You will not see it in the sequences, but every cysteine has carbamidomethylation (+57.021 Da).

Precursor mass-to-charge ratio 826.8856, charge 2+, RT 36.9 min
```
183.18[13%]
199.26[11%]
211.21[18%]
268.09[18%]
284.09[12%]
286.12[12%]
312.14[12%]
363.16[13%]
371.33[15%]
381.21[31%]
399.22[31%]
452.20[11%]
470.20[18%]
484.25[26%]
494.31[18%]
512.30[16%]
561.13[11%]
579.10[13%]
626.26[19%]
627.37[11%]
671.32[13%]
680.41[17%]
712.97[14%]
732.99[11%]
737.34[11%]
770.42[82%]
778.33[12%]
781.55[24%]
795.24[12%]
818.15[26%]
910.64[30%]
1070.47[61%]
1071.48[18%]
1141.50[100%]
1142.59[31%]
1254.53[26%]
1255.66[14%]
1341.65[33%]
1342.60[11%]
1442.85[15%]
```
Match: IPTSIACETCSGTGAK
Reliability: 0.99
PTMs: only the fixed ones; Elemental formula: C66H113N19O26S2; Precursor mass error: +1.3 ppm; Explained intensity: 79%; Bond coverage: 9 of 15; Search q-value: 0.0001; Taxon: Methylorubrum extorquens; Neutral mass: 1651.757 Da; Order not fixed by the main ion series: C10-K16
Fragment assignments: 680.41 = y7, 781.55 = y8, 910.64 = y9, 1070.47 = y10, 1141.50 = y11, 1254.53 = y12, 1341.65 = y13, 671.32 = y13++, 1442.85 = y14, 770.42 = y15++, 211.21 = b2, 312.14 = b3, 399.22 = b4, 512.30 = b5, 712.97 = y14-H2O++, 381.21 = b4-H2O, 494.31 = b5-H2O, 183.18 = a2, 284.09 = a3, 371.33 = a4, 484.25 = a5, 818.15 = precursor-H2O++, 1071.48 = y10 13C, 1142.59 = y11 13C, 1255.66 = y12 13C, 1342.60 = y13 13C

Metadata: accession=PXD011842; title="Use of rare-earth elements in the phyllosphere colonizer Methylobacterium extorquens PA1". The origin of the sample is Methylorubrum extorquens PA1. Experimental condition: strain: PA1; material: bacterial cells. The digestion used trypsin. Precursors were fragmented using HCD; instrument: Orbitrap Fusion. Low-resolution MS/MS; allow 0.5 m/z on fragment masses.